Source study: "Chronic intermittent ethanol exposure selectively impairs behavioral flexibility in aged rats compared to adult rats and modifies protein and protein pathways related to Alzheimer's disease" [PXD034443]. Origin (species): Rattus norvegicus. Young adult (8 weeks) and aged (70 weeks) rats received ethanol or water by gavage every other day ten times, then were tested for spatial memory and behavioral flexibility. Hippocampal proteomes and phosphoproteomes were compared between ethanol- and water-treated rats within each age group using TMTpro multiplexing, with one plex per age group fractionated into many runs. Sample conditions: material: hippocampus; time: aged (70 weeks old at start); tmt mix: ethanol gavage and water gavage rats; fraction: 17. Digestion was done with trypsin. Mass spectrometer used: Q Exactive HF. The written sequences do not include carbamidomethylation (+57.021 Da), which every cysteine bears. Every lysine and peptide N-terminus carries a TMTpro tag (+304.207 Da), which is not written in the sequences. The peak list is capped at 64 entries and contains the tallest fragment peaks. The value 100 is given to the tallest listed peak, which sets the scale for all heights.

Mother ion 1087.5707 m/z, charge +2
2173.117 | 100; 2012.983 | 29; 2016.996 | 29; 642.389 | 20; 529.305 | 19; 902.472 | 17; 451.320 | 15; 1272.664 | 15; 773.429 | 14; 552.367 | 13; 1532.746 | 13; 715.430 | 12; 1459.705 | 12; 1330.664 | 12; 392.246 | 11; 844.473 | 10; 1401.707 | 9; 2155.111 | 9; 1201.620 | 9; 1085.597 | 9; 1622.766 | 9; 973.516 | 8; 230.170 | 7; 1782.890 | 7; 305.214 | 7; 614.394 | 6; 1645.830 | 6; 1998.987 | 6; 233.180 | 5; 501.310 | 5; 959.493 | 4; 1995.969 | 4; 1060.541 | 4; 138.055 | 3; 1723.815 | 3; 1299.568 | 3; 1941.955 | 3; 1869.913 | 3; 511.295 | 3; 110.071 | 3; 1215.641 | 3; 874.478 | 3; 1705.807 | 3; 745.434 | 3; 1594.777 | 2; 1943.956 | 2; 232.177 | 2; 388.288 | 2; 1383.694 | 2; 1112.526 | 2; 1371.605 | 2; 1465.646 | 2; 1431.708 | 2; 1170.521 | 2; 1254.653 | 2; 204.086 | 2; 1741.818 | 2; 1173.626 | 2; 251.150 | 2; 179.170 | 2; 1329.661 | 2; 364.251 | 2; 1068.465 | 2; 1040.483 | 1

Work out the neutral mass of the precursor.
The expression (m/z − 1.00728) × 2 evaluates to 2173.127 Da.

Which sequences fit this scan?
SHLMEGELEEYTK
Confidence in the match: secure

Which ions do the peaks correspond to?
451.320  y1
552.367  y2
715.430  y3
844.473  y4
973.516  y5
1215.641  y7
1272.664  y8
1401.707  y9
1532.746  y10
1645.830  y11
1782.890  y12
392.246  b1
529.305  b2
642.389  b3
773.429  b4
902.472  b5
959.493  b6
1201.620  b8
1330.664  b9
1459.705  b10
1622.766  b11
1723.815  b12
1254.653  y8-H2O
1383.694  y9-H2O
511.295  b2-H2O
1705.807  b12-H2O
364.251  a1
501.310  a2
614.394  a3
745.434  a4
874.478  a5
1173.626  a8
1431.708  a10
1594.777  a11
251.150  int. HL
110.071  immonium H
305.214  cleaved tag

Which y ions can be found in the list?
y1, y2, y3, y4, y5, y7, y8, y9, y10, y11 and y12.

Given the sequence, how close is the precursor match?
With a calculated m/z of 1087.5684, the error comes to +2.1 ppm.